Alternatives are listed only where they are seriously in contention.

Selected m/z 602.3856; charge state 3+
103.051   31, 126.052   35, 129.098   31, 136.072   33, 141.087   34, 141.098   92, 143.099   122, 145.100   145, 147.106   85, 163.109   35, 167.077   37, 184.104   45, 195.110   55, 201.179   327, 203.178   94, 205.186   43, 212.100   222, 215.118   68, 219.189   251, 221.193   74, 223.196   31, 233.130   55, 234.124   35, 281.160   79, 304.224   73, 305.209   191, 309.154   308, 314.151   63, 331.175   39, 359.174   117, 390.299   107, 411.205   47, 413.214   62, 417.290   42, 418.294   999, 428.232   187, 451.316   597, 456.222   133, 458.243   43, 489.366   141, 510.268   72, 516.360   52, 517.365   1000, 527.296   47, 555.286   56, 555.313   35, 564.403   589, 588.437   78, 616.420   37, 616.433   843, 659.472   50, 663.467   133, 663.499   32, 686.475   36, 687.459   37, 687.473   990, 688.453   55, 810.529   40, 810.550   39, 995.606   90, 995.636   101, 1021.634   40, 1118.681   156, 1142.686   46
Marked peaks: 195.110 = internal PP, 309.154 = internal PPN, 390.299 = a1, 418.294 = b1, 451.316 = y1, 456.222 = internal PPNF, 489.366 = a2, 517.365 = b2, 564.403 = y2, 588.437 = a3, 616.433 = b3, 659.472 = a4, 663.467 = y3, 687.473 = b4, 810.529 = y4, 995.606 = b7, 1021.634 = y6, 1118.681 = y7, 1142.686 = b8
Putative peptide: [iTRAQ8plex]-LVVAPPNFVIK[iTRAQ8plex] 99%
Mods: an iTRAQ 8-plex tag on the N-terminus and an iTRAQ 8-plex tag on K11 | Precursor mass error: -4.8 ppm | Matched intensity: 65% | Cleavages seen: 9 of 10 | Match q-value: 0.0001 | Neutral mass: 1804.135 Da

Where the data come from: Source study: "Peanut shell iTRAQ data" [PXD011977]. Organism(s): Arachis hypogaea. Experimental condition: run type: fraction series; material: shell; extract: high-pH reversed-phase peptide fraction; itraq channels: mixed treatment conditions. Peptides were produced with trypsin as the protease. MS instrument: TripleTOF 5600.